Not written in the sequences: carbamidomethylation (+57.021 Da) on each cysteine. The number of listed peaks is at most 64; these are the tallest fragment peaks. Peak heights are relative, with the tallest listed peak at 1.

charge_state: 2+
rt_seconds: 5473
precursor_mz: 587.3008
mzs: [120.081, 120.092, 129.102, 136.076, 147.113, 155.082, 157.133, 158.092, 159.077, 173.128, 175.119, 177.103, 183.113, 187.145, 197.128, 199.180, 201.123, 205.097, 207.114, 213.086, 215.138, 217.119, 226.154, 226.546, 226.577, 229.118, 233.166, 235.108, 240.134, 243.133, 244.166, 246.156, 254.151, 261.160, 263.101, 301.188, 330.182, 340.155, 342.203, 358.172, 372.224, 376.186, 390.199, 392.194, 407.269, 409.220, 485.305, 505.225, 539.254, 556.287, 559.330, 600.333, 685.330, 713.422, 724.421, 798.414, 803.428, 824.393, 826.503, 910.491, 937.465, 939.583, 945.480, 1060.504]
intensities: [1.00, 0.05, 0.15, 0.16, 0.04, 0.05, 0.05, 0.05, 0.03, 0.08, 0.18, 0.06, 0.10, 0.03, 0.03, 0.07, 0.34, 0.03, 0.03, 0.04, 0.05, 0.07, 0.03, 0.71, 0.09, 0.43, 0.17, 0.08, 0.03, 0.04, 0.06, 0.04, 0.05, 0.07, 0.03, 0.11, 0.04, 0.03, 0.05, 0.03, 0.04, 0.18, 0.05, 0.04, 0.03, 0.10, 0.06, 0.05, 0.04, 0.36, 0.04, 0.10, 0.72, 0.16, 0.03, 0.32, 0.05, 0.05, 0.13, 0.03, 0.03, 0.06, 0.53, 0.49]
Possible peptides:
1. IDFLEFYAR | 0.99
Calculated monoisotopic mass: 1172.5866 Da
Precursor mass error: +0.4 ppm
Cleavages seen: 8 of 8
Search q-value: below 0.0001
Source protein: L-glutamate gamma-semialdehyde dehydrogenase (Ferpe_1995, H9UEV0)
Measured neutral mass: 1172.587 Da
What each peak is: 120.081: imm(F) | 136.076: imm(Y) | 158.092: y1-NH3 | 175.119: y1 | 201.123: a2 | 207.114: internal-YA-CO | 215.138: internal-LE-CO | 229.118: b2 | 233.166: internal-FL-CO | 235.108: internal-YA | 243.133: internal-LE | 246.156: y2 | 261.160: internal-FL | 263.101: internal-DF | 358.172: b3-H2O | 376.186: b3 | 390.199: internal-FLE | 392.194: y3-NH3 | 409.220: y3 | 505.225: internal-DFLE | 556.287: y4 | 685.330: y5 | 798.414: y6 | 945.480: y7 | 1060.504: y8

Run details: Organism(s): Fervidobacterium pennivorans DSM 9078. Recorded for this sample: strain: DSM 9078; genome: CP003260. Protein cleavage by trypsin. Data were collected on Orbitrap Exploris 480.